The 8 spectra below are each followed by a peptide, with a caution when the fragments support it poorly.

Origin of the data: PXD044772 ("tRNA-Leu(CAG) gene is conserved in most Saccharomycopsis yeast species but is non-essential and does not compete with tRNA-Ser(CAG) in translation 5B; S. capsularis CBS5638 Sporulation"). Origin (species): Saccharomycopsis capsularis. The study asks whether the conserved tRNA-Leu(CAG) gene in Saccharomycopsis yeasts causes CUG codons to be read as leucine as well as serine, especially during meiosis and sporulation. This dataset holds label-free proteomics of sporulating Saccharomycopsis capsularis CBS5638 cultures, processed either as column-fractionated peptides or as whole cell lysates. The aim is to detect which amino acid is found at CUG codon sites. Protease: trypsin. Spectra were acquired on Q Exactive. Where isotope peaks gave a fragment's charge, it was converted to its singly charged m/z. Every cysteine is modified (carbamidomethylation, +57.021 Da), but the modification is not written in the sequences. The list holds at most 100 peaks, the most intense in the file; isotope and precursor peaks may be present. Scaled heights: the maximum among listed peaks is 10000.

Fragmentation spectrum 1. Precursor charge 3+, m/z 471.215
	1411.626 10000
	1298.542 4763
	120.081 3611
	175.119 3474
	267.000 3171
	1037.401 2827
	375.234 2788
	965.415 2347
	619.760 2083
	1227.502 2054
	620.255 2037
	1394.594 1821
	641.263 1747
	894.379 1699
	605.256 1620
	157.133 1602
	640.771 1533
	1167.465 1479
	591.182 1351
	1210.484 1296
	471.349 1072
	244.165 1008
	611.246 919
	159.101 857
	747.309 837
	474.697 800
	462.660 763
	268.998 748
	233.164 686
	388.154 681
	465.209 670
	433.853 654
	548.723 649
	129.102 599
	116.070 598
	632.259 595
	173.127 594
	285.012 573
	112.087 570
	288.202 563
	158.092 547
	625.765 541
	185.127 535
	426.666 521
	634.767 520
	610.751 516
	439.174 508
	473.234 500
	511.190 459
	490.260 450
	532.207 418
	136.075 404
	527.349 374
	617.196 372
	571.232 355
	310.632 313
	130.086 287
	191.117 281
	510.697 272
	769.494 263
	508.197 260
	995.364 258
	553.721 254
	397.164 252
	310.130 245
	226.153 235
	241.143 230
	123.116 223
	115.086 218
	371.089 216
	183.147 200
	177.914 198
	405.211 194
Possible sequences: {"LAFNYQFDSIR + a calcium ion in place of two protons (+37.947 Da) (site open)": "very likely, 90%"}
Protein match: Lipid-binding protein (DASC09_013650, A0AAV5QI27) | Location: 197-207
Fragment matches: 112.087 imm. R-NH3; 120.081 imm. F; 136.075 imm. Y; 157.133 a2; 158.092 y1-NH3; 175.119 y1; 185.127 b2; 288.202 y2; 375.234 y3; 465.209 parent-H2O³⁺; 474.697 y7-H2O²⁺; 532.207 y8-NH3²⁺; 605.256 y9-H2O²⁺; 640.771 y10-H2O²⁺; 641.263 y10-NH3²⁺; 1037.401 b8; 1210.484 y9-NH3; 1227.502 y9; 1298.542 y10; 1411.626 parent

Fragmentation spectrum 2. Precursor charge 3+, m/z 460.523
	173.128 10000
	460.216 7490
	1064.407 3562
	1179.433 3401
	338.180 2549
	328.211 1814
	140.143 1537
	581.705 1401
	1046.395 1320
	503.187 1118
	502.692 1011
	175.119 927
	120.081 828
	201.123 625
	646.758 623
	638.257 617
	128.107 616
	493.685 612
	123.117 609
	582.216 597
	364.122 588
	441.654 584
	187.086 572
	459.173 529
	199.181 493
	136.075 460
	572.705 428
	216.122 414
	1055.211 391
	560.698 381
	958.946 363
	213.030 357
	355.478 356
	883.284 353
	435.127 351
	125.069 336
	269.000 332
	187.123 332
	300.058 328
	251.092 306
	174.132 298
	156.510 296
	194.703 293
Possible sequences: {"SLDFNSQPDYR and a calcium ion in place of two protons (+37.947 Da), position not fixed by the fragments": "very likely, 90%"}
Protein match: Ketol-acid reductoisomerase, mitochondrial (DASC09_019000, A0AAV5QJB1) | Location: 359-369
Fragment matches: 120.081 imm. F; 136.075 imm. Y; 173.128 a2; 174.132 a2+i; 175.119 y1; 201.123 b2; 338.180 y2; 581.705 y9-NH3²⁺; 638.257 y10-NH3²⁺; 646.758 y10²⁺; 1046.395 y8-H2O; 1064.407 y8; 1179.433 y9

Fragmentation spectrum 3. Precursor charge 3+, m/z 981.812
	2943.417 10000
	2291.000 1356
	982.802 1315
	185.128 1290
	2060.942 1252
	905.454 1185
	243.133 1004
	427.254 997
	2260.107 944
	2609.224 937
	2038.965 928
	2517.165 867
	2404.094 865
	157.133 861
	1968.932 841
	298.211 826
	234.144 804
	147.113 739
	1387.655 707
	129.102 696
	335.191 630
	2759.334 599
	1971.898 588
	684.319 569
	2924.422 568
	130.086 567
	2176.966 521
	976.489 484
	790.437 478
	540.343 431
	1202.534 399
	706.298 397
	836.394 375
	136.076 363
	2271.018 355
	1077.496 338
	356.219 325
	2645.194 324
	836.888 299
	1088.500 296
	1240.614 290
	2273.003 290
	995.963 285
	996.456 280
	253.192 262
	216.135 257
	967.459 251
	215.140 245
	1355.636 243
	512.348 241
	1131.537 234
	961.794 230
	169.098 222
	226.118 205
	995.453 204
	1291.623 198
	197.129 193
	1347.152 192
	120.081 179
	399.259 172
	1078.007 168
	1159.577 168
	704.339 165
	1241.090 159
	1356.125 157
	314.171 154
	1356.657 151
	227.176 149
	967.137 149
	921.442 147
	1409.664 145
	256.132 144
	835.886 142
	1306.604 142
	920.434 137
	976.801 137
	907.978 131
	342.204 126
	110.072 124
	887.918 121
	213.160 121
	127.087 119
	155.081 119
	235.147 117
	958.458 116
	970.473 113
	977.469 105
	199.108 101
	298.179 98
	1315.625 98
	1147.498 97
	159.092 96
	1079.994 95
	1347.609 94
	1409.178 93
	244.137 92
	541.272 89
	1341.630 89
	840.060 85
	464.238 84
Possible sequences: {"ALLELLDDAPVTPGETRPAYDGYETSK with a sodium ion in place of a proton (+21.982 Da); the site is not settled": "very likely, 90%"}
Protein match: Lipid-binding protein (DASC09_013650, A0AAV5QI27) | Location: 222-248
Fragment matches: 127.087 internal PG-CO; 129.102 y1-H2O; 130.086 y1-NH3; 136.076 imm. Y; 147.113 y1; 155.081 internal PG; 157.133 a2; 159.092 y3-H2O²⁺; 169.098 internal AP; 185.128 b2; 197.129 internal PV; 199.108 internal TP; 215.140 internal LE-CO; 216.135 y2-H2O; 227.176 internal LL; 234.144 y2; 235.147 y2+i; 243.133 internal LE; 244.137 internal LE+i; 298.211 b3; 335.191 y3; 356.219 internal LLE; 399.259 a4; 427.254 b4; 464.238 y4; 540.343 b5; 541.272 internal PGETR; 684.319 y6; 790.437 b7; 835.886 y15²⁺; 905.454 b8; 920.434 y25³⁺; 976.489 b9; 1077.496 y20²⁺; 1202.534 y22²⁺; 1240.614 b23²⁺; 1355.636 b25²⁺; 1387.655 y12; 2038.965 y19; 2260.107 b21; 2273.003 y21-H2O; 2291.000 y21; 2404.094 y22; 2517.165 y23; 2609.224 b24; 2943.417 parent

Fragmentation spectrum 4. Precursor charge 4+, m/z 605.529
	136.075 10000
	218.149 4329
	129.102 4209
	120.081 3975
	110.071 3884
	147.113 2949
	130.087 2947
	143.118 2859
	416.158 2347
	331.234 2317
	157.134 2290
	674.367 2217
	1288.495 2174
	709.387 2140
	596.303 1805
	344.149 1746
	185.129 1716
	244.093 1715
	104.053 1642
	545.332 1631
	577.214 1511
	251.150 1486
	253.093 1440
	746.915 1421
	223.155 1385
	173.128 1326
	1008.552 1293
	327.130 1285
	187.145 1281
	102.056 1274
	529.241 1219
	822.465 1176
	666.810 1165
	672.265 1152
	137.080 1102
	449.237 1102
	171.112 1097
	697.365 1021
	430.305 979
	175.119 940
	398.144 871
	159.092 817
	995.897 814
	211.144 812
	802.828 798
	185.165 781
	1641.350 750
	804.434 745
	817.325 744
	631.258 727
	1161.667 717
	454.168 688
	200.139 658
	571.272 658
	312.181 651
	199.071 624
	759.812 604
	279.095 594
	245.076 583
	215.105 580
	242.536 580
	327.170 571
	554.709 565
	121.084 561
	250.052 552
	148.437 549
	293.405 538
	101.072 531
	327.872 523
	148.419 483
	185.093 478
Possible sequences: {"YDHLPENAFYMVGGIEDVLAK and a calcium ion in place of two protons (+37.947 Da), position not fixed by the fragments": "very likely, 90%"}
Protein match: ATP synthase subunit beta (DASC09_041120, A0AAV5QQN3) | Location: 474-494
Fragment matches: 102.056 imm. E; 104.053 imm. M; 110.071 imm. H; 120.081 imm. F; 121.084 imm. F+i; 129.102 y1-H2O; 130.087 y1-NH3; 136.075 imm. Y; 137.080 imm. Y+i; 143.118 internal GI-CO; 147.113 y1; 157.134 internal LA-CO; 171.112 internal GI; 185.129 internal LA; 200.139 y2-H2O; 211.144 internal LP; 215.105 internal DV; 218.149 y2; 223.155 internal HL-CO; 245.076 internal ED; 251.150 internal HL; 253.093 internal DH; 279.095 b2; 331.234 y3; 344.149 internal EDV; 398.144 b3-H2O; 416.158 b3; 430.305 y4; 454.168 b7²⁺; 529.241 b4; 545.332 y5; 554.709 b9-NH3²⁺; 674.367 y6; 759.812 b12²⁺; 1288.495 b10

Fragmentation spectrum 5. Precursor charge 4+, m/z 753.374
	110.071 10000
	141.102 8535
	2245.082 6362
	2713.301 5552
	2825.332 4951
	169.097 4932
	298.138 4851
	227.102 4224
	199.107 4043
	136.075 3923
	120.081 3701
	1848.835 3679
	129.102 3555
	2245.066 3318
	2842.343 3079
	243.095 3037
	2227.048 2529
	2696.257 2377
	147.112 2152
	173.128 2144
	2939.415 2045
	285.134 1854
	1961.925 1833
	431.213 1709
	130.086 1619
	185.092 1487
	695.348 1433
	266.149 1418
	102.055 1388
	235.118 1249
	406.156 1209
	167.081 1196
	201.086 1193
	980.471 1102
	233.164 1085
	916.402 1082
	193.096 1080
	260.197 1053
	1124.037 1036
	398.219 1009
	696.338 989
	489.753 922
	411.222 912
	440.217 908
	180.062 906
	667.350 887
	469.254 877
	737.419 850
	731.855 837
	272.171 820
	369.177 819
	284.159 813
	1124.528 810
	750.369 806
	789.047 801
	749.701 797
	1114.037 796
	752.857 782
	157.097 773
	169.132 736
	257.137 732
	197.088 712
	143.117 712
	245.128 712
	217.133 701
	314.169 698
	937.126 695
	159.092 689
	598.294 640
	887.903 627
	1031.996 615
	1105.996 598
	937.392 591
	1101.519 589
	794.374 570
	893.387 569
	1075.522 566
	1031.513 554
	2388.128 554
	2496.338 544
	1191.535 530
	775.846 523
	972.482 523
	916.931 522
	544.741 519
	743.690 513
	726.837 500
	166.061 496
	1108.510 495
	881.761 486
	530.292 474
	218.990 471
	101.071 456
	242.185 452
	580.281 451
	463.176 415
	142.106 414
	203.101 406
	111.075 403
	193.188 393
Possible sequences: {"APEALFHPSVLGLESAGIDETTYNSILK with a calcium ion in place of two protons (+37.947 Da) (unlocalised)": "toss-up, 40%"}
Fragment matches: 102.055 imm. E; 110.071 imm. H; 111.075 imm. H+i; 120.081 imm. F; 129.102 y1-H2O; 130.086 y1-NH3; 136.075 imm. Y; 141.102 a2; 142.106 a2+i; 147.112 y1; 157.097 internal PS-CO; 167.081 internal PS-H2O; 169.097 b2; 185.092 internal PS; 199.107 internal PE-CO; 201.086 internal EA; 203.101 internal TT; 227.102 internal PE; 235.118 internal HP; 242.185 y2-H2O; 257.137 internal FH-CO; 260.197 y2; 266.149 internal PSV-H2O; 284.159 internal PSV; 285.134 internal FH; 298.138 b3; 314.169 internal EAL; 369.177 b4; 398.219 internal LFH; 411.222 y7-NH3²⁺; 469.254 internal ALFH; 695.348 internal PEALFH; 737.419 y6; 750.369 b14²⁺; 887.903 y16-NH3²⁺; 916.402 y17-NH3²⁺; 972.482 y18-H2O²⁺; 980.471 y27³⁺; 1031.513 b10-H2O; 1114.037 y21-H2O²⁺; 1848.835 y17; 1961.925 y18; 2227.048 y21-H2O; 2245.082 y21; 2696.257 y25-NH3; 2713.301 y25; 2825.332 y26-NH3; 2842.343 y26; 2939.415 y27

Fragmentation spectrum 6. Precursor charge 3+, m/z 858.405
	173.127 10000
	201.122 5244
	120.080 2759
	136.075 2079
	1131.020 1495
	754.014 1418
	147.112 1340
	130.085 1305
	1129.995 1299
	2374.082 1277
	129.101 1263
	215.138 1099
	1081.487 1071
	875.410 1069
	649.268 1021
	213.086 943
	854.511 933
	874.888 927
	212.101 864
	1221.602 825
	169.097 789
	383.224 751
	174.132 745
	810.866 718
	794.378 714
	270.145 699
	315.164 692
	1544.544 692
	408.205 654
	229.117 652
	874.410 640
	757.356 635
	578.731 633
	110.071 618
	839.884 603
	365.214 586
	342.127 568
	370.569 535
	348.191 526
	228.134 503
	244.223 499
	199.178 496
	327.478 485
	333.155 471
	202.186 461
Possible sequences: {"SINPDEAVAYGAAVQAAILTGDSSSK with a calcium ion in place of two protons (+37.947 Da); the site is not settled": "toss-up, 40%"}
Fragment matches: 129.101 y1-H2O; 130.085 y1-NH3; 136.075 imm. Y; 147.112 y1; 173.127 a2; 174.132 a2+i; 201.122 b2; 212.101 internal NP; 213.086 internal PD; 215.138 internal LT; 228.134 internal IN; 315.164 b3; 342.127 internal PDE; 408.205 y4; 757.356 y16²⁺; 874.410 y18²⁺; 1081.487 y22²⁺

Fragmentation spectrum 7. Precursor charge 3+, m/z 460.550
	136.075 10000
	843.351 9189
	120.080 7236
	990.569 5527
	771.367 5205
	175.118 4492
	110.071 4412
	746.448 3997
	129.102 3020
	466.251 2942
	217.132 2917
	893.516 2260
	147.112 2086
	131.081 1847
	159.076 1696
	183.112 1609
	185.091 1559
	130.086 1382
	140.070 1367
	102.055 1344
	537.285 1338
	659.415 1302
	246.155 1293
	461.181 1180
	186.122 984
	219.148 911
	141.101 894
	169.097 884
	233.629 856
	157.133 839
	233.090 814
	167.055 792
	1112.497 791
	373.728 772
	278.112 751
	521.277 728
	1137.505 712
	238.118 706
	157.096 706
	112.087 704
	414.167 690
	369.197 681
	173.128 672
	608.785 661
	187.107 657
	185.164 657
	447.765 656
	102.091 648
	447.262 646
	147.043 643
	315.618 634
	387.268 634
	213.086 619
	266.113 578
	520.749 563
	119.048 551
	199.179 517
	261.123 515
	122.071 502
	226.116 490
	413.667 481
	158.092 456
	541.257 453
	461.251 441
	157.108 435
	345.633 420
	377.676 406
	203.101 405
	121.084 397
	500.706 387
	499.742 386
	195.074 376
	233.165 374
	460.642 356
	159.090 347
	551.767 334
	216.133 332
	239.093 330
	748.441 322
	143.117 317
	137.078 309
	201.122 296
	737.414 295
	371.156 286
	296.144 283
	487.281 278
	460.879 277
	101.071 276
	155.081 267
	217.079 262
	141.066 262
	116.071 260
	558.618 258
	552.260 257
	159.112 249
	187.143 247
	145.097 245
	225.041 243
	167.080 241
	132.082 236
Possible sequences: {"YNVTVIDAPGHR with a calcium ion in place of two protons (+37.947 Da); the site is not settled": "very likely, 90%"}
Protein match: Elongation factor 1-alpha (DASC09_009800, A0AAV5QFD5) | Location: 85-96
Fragment matches: 110.071 imm. H; 112.087 imm. R-NH3; 136.075 imm. Y; 137.078 imm. Y+i; 157.108 y1-H2O; 158.092 y1-NH3; 175.118 y1; 226.116 internal APG; 233.629 y4²⁺; 278.112 b2; 345.633 y6²⁺; 369.197 y3; 466.251 y4; 537.285 y5; 551.767 y10²⁺; 608.785 y11²⁺; 843.351 b7

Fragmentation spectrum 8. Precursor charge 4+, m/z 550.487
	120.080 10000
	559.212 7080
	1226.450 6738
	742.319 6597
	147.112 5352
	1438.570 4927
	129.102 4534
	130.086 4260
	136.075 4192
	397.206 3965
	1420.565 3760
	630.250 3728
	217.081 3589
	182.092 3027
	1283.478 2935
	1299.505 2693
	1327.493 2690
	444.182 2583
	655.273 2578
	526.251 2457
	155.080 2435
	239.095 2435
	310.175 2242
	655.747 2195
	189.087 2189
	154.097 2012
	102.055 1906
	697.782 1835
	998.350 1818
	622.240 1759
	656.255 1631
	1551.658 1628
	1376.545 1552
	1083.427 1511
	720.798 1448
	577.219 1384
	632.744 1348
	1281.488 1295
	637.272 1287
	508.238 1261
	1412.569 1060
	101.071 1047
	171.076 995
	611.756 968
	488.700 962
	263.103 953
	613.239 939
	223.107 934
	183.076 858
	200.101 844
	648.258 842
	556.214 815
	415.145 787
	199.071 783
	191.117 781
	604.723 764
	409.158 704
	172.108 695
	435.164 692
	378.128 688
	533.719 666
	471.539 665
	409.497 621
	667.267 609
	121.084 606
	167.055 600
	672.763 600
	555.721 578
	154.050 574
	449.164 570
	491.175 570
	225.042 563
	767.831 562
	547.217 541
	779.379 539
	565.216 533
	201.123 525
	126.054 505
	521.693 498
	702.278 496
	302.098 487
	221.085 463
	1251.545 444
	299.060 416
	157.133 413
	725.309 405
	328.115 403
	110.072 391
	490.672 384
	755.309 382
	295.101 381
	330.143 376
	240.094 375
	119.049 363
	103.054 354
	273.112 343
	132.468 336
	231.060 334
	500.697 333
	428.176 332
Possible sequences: {"QAFDDAISELDTLSEESYK and a calcium ion in place of two protons (+37.947 Da), position not fixed by the fragments": "very likely, 90%"}
Protein match: 14-3-3 family protein (DASC09_063320, A0AAV5QVW4) | Location: 198-216
Fragment matches: 101.071 a1; 102.055 imm. E; 120.080 imm. F; 121.084 imm. F+i; 129.102 y1-H2O; 130.086 y1-NH3; 136.075 imm. Y; 147.112 y1; 172.108 a2; 182.092 b2-H2O; 183.076 b2-NH3; 189.087 internal SE-CO; 199.071 internal SE-H2O; 200.101 b2; 201.123 internal IS; 217.081 internal SE; 231.060 internal DD; 302.098 internal DDA; 310.175 y2; 330.143 b3-NH3; 378.128 internal FDD; 397.206 y3; 444.182 b4-H2O; 449.164 internal AFDD; 508.238 y4-H2O; 526.251 y4; 559.212 b5-H2O; 577.219 b5; 611.756 y10²⁺; 630.250 b6-H2O; 637.272 y5-H2O; 648.258 b6; 667.267 y11-H2O²⁺; 742.319 y6; 767.831 y13-NH3²⁺; 1226.450 b11-NH3; 1327.493 b12-NH3; 1420.565 y12-H2O; 1438.570 y12; 1551.658 y13